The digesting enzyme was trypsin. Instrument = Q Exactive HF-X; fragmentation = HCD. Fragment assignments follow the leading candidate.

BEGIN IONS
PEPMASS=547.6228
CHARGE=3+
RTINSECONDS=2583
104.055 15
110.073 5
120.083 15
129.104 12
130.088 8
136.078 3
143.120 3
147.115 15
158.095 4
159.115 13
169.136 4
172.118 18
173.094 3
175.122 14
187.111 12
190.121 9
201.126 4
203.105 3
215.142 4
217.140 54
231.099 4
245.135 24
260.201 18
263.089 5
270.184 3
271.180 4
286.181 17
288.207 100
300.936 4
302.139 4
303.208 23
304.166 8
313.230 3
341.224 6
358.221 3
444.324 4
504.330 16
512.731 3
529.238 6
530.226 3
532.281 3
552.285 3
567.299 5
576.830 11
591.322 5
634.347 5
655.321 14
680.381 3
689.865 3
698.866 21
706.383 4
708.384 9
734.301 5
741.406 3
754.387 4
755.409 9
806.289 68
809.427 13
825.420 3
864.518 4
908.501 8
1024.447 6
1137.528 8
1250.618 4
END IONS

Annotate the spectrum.
147.115 [y1 +K], 260.201 [y2 +L], 444.324 [y4 +AI], 576.830 [y10++], 634.347 [y11++ +D], 698.866 [y12++ +E], 755.409 [y13++ +I], 245.135 [b2 +MI], 129.104 [y1-H2O], 130.088 [y1-NH3], 689.865 [y12-H2O++], 217.140 [a2], 530.226 [internal-EDER], 104.055 [imm M]

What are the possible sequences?
- MIEDERPNPDAILK 99%
Probable co-eluting peptide: VGLAVPTYM(+15.99)K, charge 2, m/z 547.81; its peaks: 270.184 [b3], 341.224 [b4], 655.321 [y5], 754.387 [y6]